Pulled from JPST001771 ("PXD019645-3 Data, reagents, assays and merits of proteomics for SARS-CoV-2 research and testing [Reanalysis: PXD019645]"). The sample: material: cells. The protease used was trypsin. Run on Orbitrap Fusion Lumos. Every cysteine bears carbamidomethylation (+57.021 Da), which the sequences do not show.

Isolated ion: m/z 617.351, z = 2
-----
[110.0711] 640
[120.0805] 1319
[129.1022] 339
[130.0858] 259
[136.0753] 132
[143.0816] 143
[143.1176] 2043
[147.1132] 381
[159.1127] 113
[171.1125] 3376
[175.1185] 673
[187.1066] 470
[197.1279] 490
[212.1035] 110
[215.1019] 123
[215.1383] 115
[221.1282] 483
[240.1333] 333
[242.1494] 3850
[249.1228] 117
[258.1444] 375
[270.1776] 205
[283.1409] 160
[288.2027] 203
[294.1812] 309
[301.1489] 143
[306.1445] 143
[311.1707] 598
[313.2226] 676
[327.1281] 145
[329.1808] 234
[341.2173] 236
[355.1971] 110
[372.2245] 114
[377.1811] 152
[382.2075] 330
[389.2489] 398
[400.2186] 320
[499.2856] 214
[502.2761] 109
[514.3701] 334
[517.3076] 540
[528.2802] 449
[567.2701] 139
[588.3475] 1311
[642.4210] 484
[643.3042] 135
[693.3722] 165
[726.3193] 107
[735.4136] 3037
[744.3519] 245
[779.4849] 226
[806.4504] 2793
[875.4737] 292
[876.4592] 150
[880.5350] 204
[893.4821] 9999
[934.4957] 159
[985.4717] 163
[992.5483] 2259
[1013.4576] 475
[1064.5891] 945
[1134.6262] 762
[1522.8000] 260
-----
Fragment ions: y8 (893.4821); b3 (242.1494); b2 (171.1125); y6 (735.4136); y7 (806.4504); y9 (992.5483); a2 (143.1176); imm. F (120.0805); y5 (588.3475); y11 (1134.6262); a4 (313.2226); y1 (175.1185); y4 (517.3076); internal TL-H2O (197.1279); internal VS (187.1066); y3 (389.2489); internal AVS (258.1444); internal AVS-H2O (240.1333); y8-H2O (875.4737); b4 (341.2173); internal AAVS (329.1808); b6 (499.2856); y2 (288.2027); internal AQT-H2O (283.1409); internal SAFA (377.1811); y8-NH3 (876.4592); internal SAF (306.1445); internal AQT (301.1489); internal AA (143.0816); internal TL (215.1383); y3-NH3 (372.2245); internal VS-CO (159.1127)
Proposed peptides:
* VAAVSAFAQTLR: 99%
Modified residues: none
Formula: C55H92N16O16
Theoretical neutral mass: 1232.6877 Da
Explained intensity: 80%
Bonds covered: 11 of 11
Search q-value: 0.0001
Measured neutral mass: 1232.687 Da
Residues the ladder does not order: none